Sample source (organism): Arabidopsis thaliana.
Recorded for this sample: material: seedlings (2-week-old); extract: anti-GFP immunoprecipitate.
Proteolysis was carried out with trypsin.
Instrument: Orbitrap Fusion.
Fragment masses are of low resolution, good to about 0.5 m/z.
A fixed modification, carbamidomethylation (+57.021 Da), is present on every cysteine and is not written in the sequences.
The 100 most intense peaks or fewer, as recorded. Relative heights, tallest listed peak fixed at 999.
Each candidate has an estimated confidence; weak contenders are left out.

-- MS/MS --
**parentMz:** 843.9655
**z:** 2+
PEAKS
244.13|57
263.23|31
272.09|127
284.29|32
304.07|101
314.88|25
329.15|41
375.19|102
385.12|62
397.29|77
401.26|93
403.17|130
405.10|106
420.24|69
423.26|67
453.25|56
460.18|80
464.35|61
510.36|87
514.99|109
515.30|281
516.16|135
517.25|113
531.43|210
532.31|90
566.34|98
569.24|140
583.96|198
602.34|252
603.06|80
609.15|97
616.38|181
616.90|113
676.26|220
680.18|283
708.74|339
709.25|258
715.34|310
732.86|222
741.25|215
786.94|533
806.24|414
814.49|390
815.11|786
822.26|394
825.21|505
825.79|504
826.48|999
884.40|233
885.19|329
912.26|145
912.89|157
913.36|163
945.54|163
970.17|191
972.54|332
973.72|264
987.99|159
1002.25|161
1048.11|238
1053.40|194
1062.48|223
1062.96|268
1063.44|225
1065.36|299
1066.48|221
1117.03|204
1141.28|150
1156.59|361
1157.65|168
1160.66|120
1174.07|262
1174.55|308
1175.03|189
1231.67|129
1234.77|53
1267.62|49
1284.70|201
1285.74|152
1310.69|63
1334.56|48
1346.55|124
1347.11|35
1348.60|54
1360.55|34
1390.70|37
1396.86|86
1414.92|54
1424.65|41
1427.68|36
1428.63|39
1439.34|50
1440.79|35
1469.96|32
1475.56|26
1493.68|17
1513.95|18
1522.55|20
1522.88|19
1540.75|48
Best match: (+26)-YGGVGAAIEYAVLHLK
Assignment confidence: 80%
Precursor neutral mass: 1685.916 Da
Marked peaks:
y7-NH3 or b9-H2O 826.48
y10 1156.59
y8 972.54
b8 715.34
y6 680.18
y8 isotope 973.72
b7 602.34
b6 531.43
y12 1284.70
y10 isotope 1157.65
y12 isotope 1285.74
b4 403.17
a4 375.19
b3 304.07
y5 609.15
b6 isotope 532.31
y4 510.36
b5 460.18
y3 397.29
b4-H2O 385.12
y12-NH3 1267.62
b15 1540.75
b14 isotope 1428.63
b14 1427.68
y14 1440.79
b15-H2O 1522.88